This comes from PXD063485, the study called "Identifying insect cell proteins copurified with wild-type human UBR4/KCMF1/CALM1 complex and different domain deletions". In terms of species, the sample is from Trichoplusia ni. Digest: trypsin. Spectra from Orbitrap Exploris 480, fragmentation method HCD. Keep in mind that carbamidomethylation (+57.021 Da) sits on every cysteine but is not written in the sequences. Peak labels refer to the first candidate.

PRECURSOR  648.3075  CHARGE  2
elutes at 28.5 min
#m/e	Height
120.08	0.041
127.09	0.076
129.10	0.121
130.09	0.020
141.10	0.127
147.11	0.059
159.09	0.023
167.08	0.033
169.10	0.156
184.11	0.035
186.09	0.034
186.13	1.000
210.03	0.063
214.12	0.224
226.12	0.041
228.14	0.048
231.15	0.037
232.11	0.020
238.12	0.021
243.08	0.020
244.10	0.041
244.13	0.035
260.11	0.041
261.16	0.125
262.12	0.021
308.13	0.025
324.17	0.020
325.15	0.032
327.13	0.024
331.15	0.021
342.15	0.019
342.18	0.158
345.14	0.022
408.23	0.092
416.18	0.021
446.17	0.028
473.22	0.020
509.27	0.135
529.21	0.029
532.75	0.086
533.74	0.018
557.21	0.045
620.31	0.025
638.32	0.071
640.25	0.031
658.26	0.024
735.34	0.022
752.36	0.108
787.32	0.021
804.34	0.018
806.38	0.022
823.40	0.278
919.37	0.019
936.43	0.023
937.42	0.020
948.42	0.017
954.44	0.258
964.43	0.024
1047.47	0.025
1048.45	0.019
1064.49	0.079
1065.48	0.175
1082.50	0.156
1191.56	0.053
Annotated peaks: 186.13 is a2, 823.40 is y7, 954.44 is y8, 214.12 is b2, 1065.48 is y9-NH3, 342.18 is b3, 1082.50 is y9, 509.27 is y4, 261.16 is y2, 129.10 is y1-H2O, 752.36 is y6, 408.23 is y3, 532.75 is y9-H2O^2, 1064.49 is y9-H2O, 638.32 is y5, 147.11 is y1, 228.14 is int(VQ), 120.08 is immonium F, 260.11 is int(QM), 244.10 is int(NE), 244.13 is y2-NH3, 186.09 is int(AN), 325.15 is b3-NH3, 446.17 is int(MANE), 620.31 is y5-H2O, 327.13 is int(NET-H2O), 936.43 is y8-H2O, 735.34 is y6-NH3, 806.38 is y7-NH3, 345.14 is int(NET), 416.18 is int(ANET), 262.12 is int(FN), 331.15 is int(QMA), 232.11 is int(QM-CO), 130.09 is y1-NH3, 937.42 is y8-NH3, 473.22 is b4, 324.17 is b3-H2O
Ranking:
1) NVQMANETFNK (confident, 99%)
PTMs: none | Molecular formula: C54H86N16O19S | Error: +2.2 ppm | Matched intensity: 79% | Cleavages seen: 9 of 10 | Protein: Golgi to ER traffic protein 4 homolog (LOC113492173, A0A7E5VAL3) | Measured neutral mass: 1294.600 Da